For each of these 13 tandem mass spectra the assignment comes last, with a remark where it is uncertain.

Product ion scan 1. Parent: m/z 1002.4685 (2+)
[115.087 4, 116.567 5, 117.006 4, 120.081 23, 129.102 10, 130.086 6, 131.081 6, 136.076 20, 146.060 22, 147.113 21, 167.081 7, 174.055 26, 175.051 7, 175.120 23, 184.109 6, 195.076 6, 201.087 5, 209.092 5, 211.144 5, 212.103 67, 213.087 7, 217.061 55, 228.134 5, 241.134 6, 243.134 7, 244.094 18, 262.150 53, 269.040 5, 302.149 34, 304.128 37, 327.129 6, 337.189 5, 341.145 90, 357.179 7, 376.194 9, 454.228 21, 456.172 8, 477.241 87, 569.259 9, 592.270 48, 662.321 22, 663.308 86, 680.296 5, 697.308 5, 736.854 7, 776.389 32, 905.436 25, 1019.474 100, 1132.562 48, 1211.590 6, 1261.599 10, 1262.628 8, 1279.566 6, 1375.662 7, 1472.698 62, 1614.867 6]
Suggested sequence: no peptide assigned

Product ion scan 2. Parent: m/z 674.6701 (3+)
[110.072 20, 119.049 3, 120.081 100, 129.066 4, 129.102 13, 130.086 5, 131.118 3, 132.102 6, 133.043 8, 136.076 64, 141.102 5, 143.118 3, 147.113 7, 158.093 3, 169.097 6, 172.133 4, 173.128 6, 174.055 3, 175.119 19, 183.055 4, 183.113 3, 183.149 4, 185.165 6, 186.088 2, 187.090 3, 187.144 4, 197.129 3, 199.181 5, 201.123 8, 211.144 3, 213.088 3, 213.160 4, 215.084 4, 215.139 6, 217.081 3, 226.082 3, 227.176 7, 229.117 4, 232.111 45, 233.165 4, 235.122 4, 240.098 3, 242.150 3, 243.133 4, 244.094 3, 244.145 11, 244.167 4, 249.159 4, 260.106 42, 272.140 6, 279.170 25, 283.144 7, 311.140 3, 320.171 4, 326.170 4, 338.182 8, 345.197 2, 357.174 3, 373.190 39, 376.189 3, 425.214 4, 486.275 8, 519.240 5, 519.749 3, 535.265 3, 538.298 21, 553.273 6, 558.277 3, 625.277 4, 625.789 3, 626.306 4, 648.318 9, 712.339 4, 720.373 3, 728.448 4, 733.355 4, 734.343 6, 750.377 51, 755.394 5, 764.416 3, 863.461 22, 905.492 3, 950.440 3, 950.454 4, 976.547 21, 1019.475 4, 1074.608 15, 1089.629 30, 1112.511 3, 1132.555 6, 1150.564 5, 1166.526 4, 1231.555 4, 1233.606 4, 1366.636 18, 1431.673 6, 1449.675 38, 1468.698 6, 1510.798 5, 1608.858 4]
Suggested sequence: no reliable match

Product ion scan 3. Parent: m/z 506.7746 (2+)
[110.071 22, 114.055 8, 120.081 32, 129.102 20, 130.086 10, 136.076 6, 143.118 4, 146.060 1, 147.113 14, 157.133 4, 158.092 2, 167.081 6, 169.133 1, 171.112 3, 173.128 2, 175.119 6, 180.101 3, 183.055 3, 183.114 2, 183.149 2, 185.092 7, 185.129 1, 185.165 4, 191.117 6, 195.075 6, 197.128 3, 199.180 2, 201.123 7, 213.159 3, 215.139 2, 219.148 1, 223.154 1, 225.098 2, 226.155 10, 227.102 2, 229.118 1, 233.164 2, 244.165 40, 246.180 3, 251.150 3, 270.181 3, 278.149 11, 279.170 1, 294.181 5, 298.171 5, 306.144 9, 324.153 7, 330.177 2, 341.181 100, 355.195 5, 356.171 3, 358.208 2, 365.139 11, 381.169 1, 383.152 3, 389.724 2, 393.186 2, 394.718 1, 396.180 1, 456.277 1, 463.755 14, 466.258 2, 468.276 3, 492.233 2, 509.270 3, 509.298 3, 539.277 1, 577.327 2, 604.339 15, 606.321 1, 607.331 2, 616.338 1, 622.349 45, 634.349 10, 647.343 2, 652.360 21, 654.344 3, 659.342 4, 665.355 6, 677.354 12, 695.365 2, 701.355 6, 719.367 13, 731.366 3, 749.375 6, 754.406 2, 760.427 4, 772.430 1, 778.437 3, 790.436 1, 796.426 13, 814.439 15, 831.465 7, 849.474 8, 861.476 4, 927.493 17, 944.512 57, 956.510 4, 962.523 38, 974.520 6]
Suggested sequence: not identified

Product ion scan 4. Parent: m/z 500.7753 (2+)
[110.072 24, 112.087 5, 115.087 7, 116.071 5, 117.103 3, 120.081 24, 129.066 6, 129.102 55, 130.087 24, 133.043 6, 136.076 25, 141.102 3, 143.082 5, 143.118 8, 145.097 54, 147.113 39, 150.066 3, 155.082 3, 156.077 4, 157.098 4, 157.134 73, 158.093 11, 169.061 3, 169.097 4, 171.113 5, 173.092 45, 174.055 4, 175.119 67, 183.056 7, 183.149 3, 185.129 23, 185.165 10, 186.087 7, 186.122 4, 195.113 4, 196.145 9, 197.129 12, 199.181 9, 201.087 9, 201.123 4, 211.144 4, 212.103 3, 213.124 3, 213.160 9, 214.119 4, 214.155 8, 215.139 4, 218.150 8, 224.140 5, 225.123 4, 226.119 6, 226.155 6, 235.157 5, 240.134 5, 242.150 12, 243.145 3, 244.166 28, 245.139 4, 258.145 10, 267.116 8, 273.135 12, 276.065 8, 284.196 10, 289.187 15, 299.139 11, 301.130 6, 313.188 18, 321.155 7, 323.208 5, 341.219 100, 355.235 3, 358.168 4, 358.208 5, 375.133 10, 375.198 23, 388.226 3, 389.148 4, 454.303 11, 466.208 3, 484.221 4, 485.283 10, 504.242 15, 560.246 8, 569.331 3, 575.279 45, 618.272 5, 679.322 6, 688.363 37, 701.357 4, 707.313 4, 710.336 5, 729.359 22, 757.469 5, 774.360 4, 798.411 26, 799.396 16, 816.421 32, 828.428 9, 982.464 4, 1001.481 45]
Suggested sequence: AIQLAEAER (very likely)
Peak labels: 112.087 R-NH3 immonium, 157.134 a2+, 158.093 y1-NH3+, 175.119 y1+, 185.129 b2+, 313.188 b3+, 355.235 int. IQL, 358.168 y3-NH3+, 375.198 y3+, 504.242 y4+, 575.279 y5+, 688.363 y6+, 798.411 y7-H2O+, 799.396 y7-NH3+, 816.421 y7+

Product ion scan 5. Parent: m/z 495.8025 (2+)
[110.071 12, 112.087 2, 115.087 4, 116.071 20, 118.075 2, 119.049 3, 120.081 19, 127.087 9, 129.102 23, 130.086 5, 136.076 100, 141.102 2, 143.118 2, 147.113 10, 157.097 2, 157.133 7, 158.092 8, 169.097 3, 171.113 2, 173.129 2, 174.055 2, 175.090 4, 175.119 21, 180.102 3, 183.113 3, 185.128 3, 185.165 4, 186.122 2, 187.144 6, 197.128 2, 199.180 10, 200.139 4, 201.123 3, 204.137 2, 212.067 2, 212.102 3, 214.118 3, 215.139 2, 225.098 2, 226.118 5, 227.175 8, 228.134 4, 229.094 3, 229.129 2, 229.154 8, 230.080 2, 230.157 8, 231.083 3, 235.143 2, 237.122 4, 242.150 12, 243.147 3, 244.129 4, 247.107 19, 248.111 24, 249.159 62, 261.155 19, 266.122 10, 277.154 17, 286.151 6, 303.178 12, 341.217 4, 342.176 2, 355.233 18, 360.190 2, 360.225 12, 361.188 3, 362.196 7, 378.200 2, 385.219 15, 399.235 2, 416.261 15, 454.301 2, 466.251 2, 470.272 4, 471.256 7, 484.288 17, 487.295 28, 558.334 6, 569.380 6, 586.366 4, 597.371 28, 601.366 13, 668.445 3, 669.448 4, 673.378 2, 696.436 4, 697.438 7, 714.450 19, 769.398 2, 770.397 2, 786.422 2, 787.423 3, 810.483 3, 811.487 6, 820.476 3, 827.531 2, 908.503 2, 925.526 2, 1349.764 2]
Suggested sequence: YIILQVNK (very likely)
Peak labels: 129.102 y1-H2O+, 130.086 y1-NH3+, 136.076 Y immonium, 147.113 y1+, 243.147 y2-H2O+, 244.129 y2-NH3+, 249.159 a2+, 261.155 y2+, 277.154 b2+, 341.217 int. LQV, 342.176 int. QVN, 355.233 int. ILQ, 360.225 y3+, 454.301 int. ILQV, 470.272 y4-H2O+, 471.256 y4-NH3+, 601.366 y5+, 714.450 y6+, 827.531 y7+

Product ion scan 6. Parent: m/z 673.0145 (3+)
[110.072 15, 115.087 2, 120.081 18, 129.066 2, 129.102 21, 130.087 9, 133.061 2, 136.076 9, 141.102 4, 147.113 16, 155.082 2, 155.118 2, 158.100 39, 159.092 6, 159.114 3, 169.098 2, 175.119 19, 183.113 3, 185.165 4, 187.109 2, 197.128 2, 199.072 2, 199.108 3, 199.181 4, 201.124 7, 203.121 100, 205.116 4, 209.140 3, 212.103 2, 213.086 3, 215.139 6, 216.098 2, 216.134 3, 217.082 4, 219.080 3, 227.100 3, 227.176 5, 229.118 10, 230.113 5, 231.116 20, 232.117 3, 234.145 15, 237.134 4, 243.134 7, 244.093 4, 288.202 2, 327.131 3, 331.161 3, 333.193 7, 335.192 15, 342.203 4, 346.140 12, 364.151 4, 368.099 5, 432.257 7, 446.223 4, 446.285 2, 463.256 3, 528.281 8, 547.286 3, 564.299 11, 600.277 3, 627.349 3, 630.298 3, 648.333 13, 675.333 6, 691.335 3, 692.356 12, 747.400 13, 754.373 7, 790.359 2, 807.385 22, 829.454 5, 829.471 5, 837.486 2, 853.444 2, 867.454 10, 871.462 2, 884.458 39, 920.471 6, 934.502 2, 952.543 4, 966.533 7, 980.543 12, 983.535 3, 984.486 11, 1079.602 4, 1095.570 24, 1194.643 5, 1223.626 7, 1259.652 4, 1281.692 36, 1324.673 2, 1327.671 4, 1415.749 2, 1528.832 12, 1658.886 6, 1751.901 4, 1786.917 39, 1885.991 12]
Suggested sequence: no reliable match

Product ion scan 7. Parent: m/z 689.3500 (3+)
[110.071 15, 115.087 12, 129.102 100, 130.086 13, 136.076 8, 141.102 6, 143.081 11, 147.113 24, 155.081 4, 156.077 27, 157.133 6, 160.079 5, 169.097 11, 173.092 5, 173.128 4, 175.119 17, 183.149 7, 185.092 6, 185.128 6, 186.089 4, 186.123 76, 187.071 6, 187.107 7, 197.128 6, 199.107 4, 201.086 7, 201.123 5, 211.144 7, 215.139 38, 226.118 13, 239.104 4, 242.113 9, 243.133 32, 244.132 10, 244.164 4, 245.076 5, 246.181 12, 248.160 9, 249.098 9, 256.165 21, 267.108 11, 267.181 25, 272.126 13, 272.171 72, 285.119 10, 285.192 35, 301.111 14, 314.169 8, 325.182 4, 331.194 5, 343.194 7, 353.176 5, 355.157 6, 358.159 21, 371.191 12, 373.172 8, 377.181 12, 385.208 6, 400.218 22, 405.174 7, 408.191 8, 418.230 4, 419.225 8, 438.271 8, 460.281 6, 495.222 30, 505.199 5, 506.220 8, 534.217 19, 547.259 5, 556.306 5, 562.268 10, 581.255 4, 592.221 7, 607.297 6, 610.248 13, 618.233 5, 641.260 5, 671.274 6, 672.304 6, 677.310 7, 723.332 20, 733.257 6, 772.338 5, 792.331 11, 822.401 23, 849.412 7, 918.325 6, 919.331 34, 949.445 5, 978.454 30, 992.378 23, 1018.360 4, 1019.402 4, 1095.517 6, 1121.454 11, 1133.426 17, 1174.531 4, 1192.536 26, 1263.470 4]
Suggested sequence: unidentified

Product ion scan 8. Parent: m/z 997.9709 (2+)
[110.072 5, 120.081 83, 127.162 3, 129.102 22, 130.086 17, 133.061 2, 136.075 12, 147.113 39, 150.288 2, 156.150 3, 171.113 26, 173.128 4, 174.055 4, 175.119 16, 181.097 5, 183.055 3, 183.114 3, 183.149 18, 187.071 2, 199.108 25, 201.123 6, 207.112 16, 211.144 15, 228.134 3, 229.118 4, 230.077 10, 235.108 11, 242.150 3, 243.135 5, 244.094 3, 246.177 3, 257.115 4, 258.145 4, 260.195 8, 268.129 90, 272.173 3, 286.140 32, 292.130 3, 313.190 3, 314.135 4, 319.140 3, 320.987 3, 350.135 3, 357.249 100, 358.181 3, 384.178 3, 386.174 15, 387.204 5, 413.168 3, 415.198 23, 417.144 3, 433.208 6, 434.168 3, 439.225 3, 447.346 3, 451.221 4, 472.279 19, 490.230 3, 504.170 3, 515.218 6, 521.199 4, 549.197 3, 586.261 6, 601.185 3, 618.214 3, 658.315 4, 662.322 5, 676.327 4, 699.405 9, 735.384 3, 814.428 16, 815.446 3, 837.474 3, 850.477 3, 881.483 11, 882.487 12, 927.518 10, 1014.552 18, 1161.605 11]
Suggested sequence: none found

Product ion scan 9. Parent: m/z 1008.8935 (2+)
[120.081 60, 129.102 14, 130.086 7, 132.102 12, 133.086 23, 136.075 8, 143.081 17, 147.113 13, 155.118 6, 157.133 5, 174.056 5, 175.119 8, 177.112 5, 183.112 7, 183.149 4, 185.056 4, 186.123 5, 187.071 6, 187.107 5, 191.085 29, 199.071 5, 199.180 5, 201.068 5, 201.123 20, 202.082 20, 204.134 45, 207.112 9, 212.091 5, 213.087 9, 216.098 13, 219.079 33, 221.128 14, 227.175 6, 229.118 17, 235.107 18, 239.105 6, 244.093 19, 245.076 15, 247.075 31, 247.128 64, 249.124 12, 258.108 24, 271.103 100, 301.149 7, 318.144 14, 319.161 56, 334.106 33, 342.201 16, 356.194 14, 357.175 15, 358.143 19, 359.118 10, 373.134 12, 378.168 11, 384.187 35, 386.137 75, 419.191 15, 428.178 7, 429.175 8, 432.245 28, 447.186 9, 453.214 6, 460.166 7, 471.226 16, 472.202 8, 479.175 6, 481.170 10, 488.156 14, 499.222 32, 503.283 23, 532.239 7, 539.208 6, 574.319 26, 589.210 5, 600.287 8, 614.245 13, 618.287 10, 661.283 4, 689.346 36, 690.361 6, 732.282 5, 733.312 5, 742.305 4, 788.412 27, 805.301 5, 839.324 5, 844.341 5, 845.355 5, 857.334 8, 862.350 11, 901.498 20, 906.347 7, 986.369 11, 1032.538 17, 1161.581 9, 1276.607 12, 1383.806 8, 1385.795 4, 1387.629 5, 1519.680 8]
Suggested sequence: none found

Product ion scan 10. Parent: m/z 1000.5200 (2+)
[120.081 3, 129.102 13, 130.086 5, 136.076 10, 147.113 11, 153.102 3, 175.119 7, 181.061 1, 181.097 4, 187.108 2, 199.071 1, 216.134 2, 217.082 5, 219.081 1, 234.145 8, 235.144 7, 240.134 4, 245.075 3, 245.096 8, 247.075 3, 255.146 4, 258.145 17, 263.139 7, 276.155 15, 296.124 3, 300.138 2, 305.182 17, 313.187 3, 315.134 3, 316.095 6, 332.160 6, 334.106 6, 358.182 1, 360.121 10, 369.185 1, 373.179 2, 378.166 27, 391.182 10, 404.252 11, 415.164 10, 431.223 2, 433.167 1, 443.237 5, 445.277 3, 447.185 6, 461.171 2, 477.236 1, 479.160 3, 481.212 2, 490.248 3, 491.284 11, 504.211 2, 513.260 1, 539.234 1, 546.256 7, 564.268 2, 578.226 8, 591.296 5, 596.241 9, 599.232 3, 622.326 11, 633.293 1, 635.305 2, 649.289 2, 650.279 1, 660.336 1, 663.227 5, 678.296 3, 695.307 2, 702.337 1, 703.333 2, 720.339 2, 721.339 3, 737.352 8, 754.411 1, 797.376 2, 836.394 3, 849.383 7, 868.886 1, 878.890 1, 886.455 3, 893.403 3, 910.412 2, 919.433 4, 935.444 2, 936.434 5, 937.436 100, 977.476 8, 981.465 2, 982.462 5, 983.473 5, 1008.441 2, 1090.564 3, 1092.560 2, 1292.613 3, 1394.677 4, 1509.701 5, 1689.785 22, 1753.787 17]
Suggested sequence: no peptide assigned

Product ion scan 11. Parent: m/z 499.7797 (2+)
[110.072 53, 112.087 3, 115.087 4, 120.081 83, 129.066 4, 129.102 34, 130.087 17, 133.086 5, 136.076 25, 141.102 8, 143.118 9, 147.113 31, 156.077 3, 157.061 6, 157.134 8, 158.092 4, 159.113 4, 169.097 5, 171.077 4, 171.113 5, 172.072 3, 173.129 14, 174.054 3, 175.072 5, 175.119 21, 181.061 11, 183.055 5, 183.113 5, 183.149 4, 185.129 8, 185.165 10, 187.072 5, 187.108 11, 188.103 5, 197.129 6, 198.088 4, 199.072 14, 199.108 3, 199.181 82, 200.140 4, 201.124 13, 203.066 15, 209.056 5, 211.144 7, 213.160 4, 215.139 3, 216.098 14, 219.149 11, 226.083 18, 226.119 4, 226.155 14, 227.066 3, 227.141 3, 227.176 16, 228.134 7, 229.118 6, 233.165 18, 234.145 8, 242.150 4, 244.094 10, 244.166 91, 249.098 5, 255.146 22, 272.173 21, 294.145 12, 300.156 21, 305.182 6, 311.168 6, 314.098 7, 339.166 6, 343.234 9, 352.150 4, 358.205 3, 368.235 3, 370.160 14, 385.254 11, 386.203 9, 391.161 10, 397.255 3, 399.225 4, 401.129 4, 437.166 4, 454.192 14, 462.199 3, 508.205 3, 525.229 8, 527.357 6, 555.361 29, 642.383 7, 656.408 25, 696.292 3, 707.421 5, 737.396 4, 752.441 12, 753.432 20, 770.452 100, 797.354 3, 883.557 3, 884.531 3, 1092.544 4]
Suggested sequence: ENLDALVPK (very likely)
Peak labels: 129.102 y1-H2O+, 130.087 y1-NH3+, 147.113 y1+, 216.098 a2+, 226.083 b2-H2O+, 226.155 y2-H2O+, 227.066 b2-NH3+, 227.141 y2-NH3+, 244.094 b2+, 244.166 y2+, 339.166 b3-H2O+, 343.234 y3+, 454.192 b4-H2O+, 525.229 b5-H2O+, 527.357 y5+, 642.383 y6+

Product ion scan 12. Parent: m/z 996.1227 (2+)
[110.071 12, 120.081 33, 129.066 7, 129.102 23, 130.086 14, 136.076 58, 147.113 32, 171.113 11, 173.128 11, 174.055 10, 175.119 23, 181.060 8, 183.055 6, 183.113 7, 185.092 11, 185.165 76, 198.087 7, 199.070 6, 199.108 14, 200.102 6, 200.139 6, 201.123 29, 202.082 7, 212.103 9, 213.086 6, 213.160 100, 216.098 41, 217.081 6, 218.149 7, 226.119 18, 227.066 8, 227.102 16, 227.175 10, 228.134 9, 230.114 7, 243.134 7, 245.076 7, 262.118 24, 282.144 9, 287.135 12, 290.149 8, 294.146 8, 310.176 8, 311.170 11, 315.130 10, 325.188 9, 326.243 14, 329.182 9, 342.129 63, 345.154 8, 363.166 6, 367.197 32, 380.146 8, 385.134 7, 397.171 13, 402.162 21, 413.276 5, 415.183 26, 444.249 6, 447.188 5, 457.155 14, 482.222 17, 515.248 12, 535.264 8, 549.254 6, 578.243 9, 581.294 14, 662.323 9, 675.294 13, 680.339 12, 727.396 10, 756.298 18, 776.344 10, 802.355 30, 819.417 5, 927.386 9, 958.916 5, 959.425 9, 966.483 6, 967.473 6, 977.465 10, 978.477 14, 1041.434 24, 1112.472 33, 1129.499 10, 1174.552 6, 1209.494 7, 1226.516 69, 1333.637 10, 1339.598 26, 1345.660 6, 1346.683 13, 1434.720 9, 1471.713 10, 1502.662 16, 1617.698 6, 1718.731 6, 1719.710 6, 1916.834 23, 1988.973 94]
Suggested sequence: unidentified

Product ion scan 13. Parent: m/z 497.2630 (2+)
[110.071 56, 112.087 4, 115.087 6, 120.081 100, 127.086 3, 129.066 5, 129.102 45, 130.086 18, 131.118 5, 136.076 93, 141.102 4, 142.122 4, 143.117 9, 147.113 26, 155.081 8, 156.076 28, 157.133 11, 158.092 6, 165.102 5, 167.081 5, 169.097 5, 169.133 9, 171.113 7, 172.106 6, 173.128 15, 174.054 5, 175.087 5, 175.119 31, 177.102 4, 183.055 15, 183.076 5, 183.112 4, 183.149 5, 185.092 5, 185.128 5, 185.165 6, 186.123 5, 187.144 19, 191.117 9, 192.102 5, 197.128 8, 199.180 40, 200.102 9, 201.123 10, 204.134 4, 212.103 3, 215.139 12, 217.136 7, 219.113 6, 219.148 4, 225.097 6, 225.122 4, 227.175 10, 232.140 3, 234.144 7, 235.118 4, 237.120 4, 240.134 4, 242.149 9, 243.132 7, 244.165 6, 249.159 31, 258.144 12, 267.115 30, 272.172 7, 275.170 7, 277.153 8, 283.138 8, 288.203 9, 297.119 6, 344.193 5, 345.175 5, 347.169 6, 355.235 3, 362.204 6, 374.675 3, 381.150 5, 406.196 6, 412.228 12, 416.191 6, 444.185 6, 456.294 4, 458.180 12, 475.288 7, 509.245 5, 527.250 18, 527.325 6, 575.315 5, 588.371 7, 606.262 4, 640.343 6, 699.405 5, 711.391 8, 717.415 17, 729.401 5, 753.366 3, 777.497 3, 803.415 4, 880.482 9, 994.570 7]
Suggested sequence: no confident match

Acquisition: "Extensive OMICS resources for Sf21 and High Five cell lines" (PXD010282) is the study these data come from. Species listed for the study: Spodoptera frugiperda and Trichoplusia ni. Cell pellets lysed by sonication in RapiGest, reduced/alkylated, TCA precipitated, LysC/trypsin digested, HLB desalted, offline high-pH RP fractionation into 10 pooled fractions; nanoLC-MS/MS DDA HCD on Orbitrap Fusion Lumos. The proteins were cleaved with trypsin. Peaks come from MaxQuant's processed lists, in which most multiply charged fragments are given as 1+.